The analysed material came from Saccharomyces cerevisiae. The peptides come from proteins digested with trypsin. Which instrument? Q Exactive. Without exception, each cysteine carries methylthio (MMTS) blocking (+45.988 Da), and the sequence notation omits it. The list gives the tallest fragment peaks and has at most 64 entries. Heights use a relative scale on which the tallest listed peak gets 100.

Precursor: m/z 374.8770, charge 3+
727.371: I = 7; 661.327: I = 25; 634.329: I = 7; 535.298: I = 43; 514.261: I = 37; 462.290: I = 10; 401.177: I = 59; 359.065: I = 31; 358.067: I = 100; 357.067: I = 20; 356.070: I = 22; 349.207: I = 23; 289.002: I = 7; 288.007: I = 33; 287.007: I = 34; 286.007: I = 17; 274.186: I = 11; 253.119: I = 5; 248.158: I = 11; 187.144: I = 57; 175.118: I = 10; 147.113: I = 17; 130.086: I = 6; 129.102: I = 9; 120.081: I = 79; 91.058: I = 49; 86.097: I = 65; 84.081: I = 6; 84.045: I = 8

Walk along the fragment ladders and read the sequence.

Precursor (3+) at m/z 374.8770: neutral mass 1121.609 Da.

Start at 19.018 (water plus a proton) and follow the y series from the C-terminus:
y1 147.113: +128.095 = K
y2 248.158: +101.045 = T
y3 349.207: +101.049 = T
y4 462.290: +113.083 = L/I
Delta (MH+ - last y): 660.33 = an unresolved gap

From a start of one proton (1.007), the b ions read from the N-terminal end:
b? 401.177: +400.170 = an unresolved gap
b? 514.261: +113.084 = L/I
b? 661.327: +147.066 = F

Sequence with mass gaps: [400.170 Da]LFLTTK. Mass does not tell L from I, so L stands for either.

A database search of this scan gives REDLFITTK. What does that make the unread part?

400.170: RED, 400.171 by calculation
Whole peptide: calculated 1121.608 Da, measured 1121.609.

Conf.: confident
What each peak is: 84.045 = immonium E-H2O; 84.081 = immonium K-NH3; 86.097 = immonium L/I; 120.081 = immonium F; 129.102 = y1-H2O; 130.086 = y1-NH3; 147.113 = y1; 248.158 = y2; 349.207 = y3; 401.177 = b3; 462.290 = y4; 514.261 = b4; 661.327 = b5